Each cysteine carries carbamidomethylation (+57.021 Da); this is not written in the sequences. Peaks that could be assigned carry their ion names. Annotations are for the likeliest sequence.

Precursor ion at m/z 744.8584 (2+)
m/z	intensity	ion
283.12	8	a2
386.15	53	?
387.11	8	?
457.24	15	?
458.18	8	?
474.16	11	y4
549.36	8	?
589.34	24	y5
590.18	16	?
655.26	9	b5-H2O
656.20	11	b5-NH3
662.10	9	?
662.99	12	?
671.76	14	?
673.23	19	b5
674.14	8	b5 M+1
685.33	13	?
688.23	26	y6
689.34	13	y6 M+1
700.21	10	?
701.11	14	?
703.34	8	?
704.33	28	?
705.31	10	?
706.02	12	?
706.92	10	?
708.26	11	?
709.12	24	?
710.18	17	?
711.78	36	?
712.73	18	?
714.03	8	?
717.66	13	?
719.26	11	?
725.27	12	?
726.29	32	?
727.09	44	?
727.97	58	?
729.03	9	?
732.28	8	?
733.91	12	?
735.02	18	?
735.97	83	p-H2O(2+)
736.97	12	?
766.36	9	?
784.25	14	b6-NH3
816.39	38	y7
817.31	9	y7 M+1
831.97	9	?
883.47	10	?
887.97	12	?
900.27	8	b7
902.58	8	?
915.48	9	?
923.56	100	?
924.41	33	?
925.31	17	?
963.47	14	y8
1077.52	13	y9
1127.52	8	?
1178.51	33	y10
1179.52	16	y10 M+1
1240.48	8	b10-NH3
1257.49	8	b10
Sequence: FYTNFQVDEIGR (prob. 0.99)
Formula: C68H97N17O21 | Monoisotopic mass: 1487.7045 Da | Mass error: -1.5 ppm | Intensity explained: 32% | Order not shown by the fragments: F1-Y2, E9-I10, G11-R12

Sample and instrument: Protease for the digest: trypsin. How were the ions fragmented? By CID. Low-resolution MS/MS; allow 0.5 m/z on fragment masses.